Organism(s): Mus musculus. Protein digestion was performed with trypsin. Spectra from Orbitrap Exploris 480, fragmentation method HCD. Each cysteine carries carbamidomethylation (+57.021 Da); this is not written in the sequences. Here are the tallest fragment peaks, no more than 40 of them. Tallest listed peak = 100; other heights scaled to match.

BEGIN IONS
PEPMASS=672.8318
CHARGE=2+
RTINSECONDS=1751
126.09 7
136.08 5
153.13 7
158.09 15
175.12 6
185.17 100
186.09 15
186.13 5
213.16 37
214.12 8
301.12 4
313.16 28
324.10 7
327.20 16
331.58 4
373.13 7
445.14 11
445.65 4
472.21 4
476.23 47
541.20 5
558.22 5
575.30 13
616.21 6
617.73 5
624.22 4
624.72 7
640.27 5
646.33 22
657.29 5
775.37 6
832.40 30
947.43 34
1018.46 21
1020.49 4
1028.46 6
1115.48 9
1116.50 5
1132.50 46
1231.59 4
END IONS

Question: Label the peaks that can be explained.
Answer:
153.13	y1
313.16	y2
476.23	y3
575.30	y4
646.33	y5
775.37	y6
832.40	y7
947.43	y8
1018.46	y9
1132.50	y10
213.16	b2
327.20	b3
1115.48	y10-NH3
185.17	a2
158.09	int(NA-CO)
186.09	int(NA)
186.13	int(VN-CO)
214.12	int(VN)
301.12	int(NAD)
324.10	int(YC)
373.13	int(ADGE)
136.08	imm. Y

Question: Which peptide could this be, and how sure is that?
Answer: LVNADGEAVYCK[Label:13C(6)] (almost certain)

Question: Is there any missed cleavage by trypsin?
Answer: Zero.

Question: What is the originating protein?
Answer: Catalase (Cat, P24270), residues 222 to 233.

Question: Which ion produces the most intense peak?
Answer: For m/z 185.17, the assignment is a2: the first 2 residues (LV), charge 1+, minus CO.

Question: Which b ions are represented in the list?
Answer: b2 and b3.